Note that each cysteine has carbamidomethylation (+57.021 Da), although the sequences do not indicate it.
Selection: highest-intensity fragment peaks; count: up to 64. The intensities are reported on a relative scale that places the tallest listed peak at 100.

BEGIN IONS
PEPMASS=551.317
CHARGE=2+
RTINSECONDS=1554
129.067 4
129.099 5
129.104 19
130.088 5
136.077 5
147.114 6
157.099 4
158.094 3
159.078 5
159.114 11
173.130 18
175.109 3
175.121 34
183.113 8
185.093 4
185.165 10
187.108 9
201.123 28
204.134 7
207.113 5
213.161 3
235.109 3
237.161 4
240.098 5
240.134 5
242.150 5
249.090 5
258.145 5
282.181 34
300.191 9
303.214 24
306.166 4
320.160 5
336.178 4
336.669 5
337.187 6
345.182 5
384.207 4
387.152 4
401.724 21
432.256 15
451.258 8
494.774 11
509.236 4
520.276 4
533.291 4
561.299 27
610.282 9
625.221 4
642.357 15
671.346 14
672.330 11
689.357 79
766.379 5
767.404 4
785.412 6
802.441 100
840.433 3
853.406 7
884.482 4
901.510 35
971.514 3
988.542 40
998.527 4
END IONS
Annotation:
158.094,y1-NH3
159.114,internal-SV-CO
173.130,a2
175.121,y1
183.113,b2-H2O
185.165,internal-VL-CO
187.108,internal-SV
201.123,b2
213.161,internal-VL
240.134,internal-EK-H2O
242.150,internal-LQ
258.145,internal-EK
282.181,b3-H2O
300.191,b3
303.214,y2
336.178,y5-H2O++
336.669,y5-NH3++
345.182,y5++
387.152,internal-QEE
401.724,y6++
432.256,y3
451.258,y7++
494.774,y8++
561.299,y4
671.346,y5-H2O
672.330,y5-NH3
689.357,y5
785.412,y6-NH3
802.441,y6
884.482,y7-NH3
901.510,y7
971.514,y8-NH3
988.542,y8
Top candidate: LSVLQEEKR 75%; alternatively ISVLQEEKR 20%
These differ only by I and L, which have the same mass.
Observed mass: 1100.619 Da

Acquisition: Species sampled: Homo sapiens. Sample conditions: clinical group: histologically normal; time: fetal; material: gut; extract: basic reversed-phase peptide fractionation; method: basic reversed-phase fractionation, LTQ Orbitrap Elite; fraction: 04. The proteins underwent trypsin digestion. Which fragmentation method? HCD.